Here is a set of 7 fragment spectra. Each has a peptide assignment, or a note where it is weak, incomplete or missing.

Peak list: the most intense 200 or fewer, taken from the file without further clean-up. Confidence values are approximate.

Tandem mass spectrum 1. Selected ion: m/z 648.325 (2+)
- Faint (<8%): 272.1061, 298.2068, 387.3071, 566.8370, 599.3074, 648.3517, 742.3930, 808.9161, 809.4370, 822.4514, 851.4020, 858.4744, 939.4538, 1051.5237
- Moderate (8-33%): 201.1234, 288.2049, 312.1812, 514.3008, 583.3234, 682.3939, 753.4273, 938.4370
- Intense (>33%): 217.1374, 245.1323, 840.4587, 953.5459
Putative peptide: MLISAVS(+79.97)PEIR (99%)
Bond coverage: 5 of 10; Protein match: Transcription factor E2F8 (E2F8, A0AVK6); Residues whose order the peaks leave open: M1-L2, A5-S7, P8-E9, I10-R11
Peak annotations: 201.1234 internal IS; 217.1374 a2; 245.1323 b2; 288.2049 y2; 514.3008 y4; 583.3234 y5-H3PO4; 682.3939 y6-H3PO4; 753.4273 y7-H3PO4; 840.4587 y8-H3PO4; 851.4020 y7; 938.4370 y8; 953.5459 y9-H3PO4; 1051.5237 y9

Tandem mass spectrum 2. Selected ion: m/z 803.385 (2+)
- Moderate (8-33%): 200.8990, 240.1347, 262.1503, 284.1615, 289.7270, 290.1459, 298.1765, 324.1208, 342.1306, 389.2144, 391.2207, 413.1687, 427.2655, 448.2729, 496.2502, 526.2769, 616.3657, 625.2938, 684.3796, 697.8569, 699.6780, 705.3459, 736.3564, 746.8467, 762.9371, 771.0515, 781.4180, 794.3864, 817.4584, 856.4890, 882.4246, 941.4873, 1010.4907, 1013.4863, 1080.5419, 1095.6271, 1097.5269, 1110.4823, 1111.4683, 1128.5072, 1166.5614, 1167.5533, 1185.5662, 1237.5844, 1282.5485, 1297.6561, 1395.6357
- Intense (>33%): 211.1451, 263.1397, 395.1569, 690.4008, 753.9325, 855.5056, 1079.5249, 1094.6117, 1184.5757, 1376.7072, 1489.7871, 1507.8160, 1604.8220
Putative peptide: LPISSS(+79.97)TSNLHVDR (85%); or LPISS(+79.97)STSNLHVDR (10%)
Bond coverage: 7 of 13; Protein match: Tetratricopeptide repeat protein 7B (TTC7B, Q86TV6); Residues whose order the peaks leave open: S4-S6, T7-L10, D13-R14
Peak annotations under the best match: 211.1451 b2; 290.1459 y2; 298.1765 internal PIS; 389.2144 y3; 526.2769 y4; 697.8569 y13-H3PO4++; 746.8467 y13++; 794.3864 precursor-H2O++; 941.4873 y8; 1097.5269 y10-H3PO4; 1184.5757 y11-H3PO4; 1282.5485 y11; 1297.6561 y12-H3PO4; 1395.6357 y12

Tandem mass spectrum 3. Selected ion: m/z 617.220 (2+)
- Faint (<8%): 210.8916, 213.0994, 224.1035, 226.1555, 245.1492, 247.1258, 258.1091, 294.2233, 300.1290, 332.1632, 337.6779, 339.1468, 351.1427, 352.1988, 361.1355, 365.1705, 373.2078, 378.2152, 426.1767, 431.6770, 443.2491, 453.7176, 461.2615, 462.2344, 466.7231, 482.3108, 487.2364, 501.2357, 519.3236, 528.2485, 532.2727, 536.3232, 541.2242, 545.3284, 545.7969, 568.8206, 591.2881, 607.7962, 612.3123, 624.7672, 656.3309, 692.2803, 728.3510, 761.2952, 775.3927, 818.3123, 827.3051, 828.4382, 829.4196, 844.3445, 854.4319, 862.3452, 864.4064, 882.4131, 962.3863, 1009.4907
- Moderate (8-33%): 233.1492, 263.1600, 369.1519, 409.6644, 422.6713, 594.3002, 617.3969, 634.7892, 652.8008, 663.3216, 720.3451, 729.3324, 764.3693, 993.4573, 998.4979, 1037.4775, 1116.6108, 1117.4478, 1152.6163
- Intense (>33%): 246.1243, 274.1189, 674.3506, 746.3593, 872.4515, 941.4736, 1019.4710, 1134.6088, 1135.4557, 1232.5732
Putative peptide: SWTS(+79.97)PKS(+79.97)SGH (70%); or SWT(+79.97)SPKS(+79.97)SGH (10%); or SWTS(+79.97)PKSS(+79.97)GH (5%)
Protein match: Serine/arginine-rich splicing factor 10 (SRSF10, O75494)
Peak annotations under the best match: 213.0994 y2; 246.1243 a2; 247.1258 a2 M+1; 274.1189 b2; 300.1290 y3; 369.1519 y4-H3PO4; 431.6770 y8-H3PO4++; 594.3002 y6-H3PO4; 692.2803 y6; 761.2952 y7-H3PO4; 862.3452 y8-H3PO4

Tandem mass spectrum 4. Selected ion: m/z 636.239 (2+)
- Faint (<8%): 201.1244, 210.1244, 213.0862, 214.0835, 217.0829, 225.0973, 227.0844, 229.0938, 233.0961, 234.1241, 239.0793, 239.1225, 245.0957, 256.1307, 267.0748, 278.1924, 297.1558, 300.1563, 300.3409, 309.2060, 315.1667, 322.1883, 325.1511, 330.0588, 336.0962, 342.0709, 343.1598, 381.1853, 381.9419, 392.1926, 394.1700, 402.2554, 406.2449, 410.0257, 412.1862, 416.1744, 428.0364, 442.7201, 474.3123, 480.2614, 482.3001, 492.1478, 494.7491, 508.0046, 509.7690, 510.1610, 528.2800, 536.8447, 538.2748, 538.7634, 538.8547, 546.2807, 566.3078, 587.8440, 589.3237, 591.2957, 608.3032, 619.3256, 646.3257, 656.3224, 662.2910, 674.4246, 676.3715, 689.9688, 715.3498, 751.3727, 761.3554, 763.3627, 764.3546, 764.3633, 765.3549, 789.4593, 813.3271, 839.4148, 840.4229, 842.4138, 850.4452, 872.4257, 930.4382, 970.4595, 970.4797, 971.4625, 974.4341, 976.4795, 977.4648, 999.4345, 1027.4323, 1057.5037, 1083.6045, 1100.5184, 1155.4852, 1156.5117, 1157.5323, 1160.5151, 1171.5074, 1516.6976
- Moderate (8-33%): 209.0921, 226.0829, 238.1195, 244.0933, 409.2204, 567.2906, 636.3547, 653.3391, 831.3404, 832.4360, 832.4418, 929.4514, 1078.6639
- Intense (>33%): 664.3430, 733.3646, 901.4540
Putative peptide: SS(+79.97)SVS(+79.97)PSASFR (35%); or SSS(+79.97)VS(+79.97)PSASFR (35%); or S(+79.97)SSVS(+79.97)PSASFR (25%)
Protein match: Transducin-like enhancer protein 4 (TLE4, Q04727)
Peak annotations under the best match: 238.1195 internal PSA-H2O; 239.1225 internal PSA-H2O M+1; 244.0933 b3-H3PO4; 245.0957 b3-H3PO4 M+1; 256.1307 internal PSA; 322.1883 y2; 342.0709 b3; 343.1598 b4-H3PO4; 392.1926 y3-NH3; 409.2204 y3; 416.1744 y7++; 480.2614 y4; 510.1610 b5-H3PO4; 567.2906 y5; 664.3430 y6; 733.3646 y7-H3PO4; 813.3271 y7-H2O; 831.3404 y7; 832.4360 y8-H3PO4; 999.4345 y9-H2O

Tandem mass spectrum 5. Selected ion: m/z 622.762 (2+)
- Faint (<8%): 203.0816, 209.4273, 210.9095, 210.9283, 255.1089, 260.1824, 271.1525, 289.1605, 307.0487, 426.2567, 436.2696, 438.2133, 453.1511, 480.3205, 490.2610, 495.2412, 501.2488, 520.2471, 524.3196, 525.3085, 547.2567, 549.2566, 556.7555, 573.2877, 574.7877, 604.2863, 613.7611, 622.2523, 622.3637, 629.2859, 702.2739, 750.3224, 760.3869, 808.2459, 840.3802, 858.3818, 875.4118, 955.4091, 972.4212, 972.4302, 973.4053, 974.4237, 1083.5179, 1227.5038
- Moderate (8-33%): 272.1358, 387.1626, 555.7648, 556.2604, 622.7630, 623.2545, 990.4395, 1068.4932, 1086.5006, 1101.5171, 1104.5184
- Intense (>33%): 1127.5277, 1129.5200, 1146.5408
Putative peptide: RDDRS(+79.97)WSSR (35%); or RDDRSWSS(+79.97)R (35%); or RDDRSWS(+79.97)SR (30%)
Protein match: Eukaryotic translation initiation factor 4B (EIF4B, P23588)
Peak annotations under the best match: 255.1089 b2-NH3; 272.1358 b2; 387.1626 b3; 438.2133 y7-H3PO4++; 604.2863 y5-H3PO4; 613.7611 precursor-H2O++; 622.7630 precursor++; 702.2739 y5; 760.3869 y6-H3PO4; 875.4118 y7-H3PO4; 972.4302 b8-H3PO4; 973.4053 y7; 990.4395 y8-H3PO4

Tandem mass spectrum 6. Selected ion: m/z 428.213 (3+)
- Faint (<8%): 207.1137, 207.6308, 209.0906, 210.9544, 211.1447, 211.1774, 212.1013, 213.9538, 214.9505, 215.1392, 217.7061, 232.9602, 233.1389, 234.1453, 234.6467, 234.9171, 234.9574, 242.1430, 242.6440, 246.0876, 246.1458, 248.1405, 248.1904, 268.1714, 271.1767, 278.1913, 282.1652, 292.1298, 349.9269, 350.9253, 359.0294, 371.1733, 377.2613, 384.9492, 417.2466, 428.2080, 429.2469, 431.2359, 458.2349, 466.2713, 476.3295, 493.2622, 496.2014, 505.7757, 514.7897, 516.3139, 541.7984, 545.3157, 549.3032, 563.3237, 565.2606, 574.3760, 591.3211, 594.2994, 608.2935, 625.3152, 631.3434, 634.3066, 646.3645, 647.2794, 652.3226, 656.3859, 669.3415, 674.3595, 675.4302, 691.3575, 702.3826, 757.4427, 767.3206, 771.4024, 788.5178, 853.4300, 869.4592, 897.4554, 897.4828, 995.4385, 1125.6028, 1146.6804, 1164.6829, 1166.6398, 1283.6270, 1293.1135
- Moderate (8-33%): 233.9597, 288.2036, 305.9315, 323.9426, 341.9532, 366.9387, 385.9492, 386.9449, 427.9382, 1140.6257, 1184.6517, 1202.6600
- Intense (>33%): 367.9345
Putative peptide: RRTS(+79.97)ADVEIR (60%); or RRT(+79.97)SADVEIR (30%)
Protein match: Helicase SRCAP (SRCAP, Q6ZRS2)
Peak annotations under the best match: 207.6308 b3++; 242.1430 b4-H3PO4++; 242.6440 b4-H3PO4++ M+1; 271.1767 y2-NH3; 288.2036 y2; 417.2466 y3; 505.7757 b9-H3PO4++; 516.3139 y4; 631.3434 y5; 669.3415 b6-H3PO4; 702.3826 y6; 767.3206 b6; 771.4024 y7-H3PO4; 897.4554 b8-H3PO4; 995.4385 b8

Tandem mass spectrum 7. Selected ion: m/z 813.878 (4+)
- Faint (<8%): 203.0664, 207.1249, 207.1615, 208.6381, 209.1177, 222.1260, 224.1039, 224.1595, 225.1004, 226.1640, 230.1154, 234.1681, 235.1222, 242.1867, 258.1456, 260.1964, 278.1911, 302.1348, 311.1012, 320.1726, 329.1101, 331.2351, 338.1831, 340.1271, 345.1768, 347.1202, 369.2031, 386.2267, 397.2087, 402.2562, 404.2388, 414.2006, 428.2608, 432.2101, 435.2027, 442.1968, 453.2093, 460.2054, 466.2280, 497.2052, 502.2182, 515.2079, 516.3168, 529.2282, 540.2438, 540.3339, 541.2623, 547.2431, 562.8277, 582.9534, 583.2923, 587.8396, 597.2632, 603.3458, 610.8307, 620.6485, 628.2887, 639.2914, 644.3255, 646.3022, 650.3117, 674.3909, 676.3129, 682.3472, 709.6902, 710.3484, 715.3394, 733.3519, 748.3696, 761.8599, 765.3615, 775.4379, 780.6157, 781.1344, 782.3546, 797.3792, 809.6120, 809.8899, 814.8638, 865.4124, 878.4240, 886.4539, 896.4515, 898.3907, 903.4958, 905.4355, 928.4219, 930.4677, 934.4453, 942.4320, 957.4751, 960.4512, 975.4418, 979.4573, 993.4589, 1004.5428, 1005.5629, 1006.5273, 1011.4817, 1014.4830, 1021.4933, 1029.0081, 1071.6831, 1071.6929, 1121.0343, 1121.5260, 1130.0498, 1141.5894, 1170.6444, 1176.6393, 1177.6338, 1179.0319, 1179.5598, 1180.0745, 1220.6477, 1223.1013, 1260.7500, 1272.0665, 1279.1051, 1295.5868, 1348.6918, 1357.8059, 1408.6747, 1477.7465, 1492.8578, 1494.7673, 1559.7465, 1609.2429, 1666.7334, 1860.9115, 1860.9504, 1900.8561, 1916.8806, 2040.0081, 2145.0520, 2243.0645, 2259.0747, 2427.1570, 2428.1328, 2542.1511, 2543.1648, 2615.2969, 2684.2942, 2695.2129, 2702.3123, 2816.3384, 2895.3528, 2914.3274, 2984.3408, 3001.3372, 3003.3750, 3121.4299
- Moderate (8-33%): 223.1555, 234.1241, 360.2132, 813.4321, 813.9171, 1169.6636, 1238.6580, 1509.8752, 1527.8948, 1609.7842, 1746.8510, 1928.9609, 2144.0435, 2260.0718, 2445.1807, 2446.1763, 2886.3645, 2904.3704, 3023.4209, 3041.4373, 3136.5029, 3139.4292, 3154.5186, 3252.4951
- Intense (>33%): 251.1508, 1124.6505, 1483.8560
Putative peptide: LHSDSGISVDSQS(+79.97)LHDQQPHTQTASGQALK (55%); or LHSDSGISVDS(+79.97)QSLHDQQPHTQTASGQALK (45%)
Protein match: Tumor necrosis factor receptor superfamily member 16 (NGFR, P08138)
Peak annotations under the best match: 223.1555 a2; 224.1595 a2 M+1; 242.1867 y2-H2O; 251.1508 b2; 258.1456 internal SGI; 260.1964 y2; 302.1348 internal SVD; 320.1726 b3-H2O; 331.2351 y3; 338.1831 b3; 340.1271 internal HSD; 345.1768 internal SGIS; 347.1202 internal SDSG; 435.2027 b4-H2O; 453.2093 b4; 516.3168 y5; 540.2438 b5; 582.9534 y16+++; 583.2923 y16+++ M+1; 597.2632 b6; 603.3458 y6; 610.8307 y12-H2O++; 620.6485 y17+++; 674.3909 y7; 676.3129 y18+++; 710.3484 b7; 775.4379 y8; 797.3792 b8; 809.6120 precursor-NH3++++; 865.4124 y16-NH3++; 878.4240 b9-H2O; 886.4539 y9-NH3; 896.4515 b9; 903.4958 y9; 930.4677 y17++; 993.4589 b10-H2O; 1004.5428 y10; 1011.4817 b10; 1029.0081 y19-H3PO4++; 1121.5260 y20++; 1130.0498 y21-H3PO4++; 1141.5894 y11; 1179.0319 y21++; 1179.5598 y22-H3PO4++; 1220.6477 y12-H2O; 1223.1013 y23-H3PO4++; 1238.6580 y12; 1272.0665 y23++; 1295.5868 b13-H3PO4; 1348.6918 y13-H2O; 1408.6747 b14-H3PO4; 1477.7465 y14-NH3; 1494.7673 y14; 1609.7842 y15; 1746.8510 y16; 1916.8806 b18-H3PO4; 1928.9609 y18-H3PO4; 2144.0435 y20-H3PO4; 2145.0520 y20-H3PO4 M+1; 2259.0747 y21-H3PO4; 2445.1807 y23-H3PO4; 2446.1763 y23-H3PO4 M+1; 2615.2969 y25-H3PO4; 2695.2129 y25-H2O; 2702.3123 y26-H3PO4; 2895.3528 b28-H3PO4; 2904.3704 y28-H3PO4; 2984.3408 y28-H2O; 3041.4373 y29-H3PO4; 3121.4299 y29-H2O; 3139.4292 y29; 3252.4951 precursor

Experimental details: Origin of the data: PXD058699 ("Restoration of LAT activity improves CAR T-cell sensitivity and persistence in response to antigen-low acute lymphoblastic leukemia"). The sample comes from Homo sapiens. Cleaved with trypsin. Instrument | Q Exactive HF-X. Processing: isotope clusters collapsed and converted to charge 1; other peaks left as measured.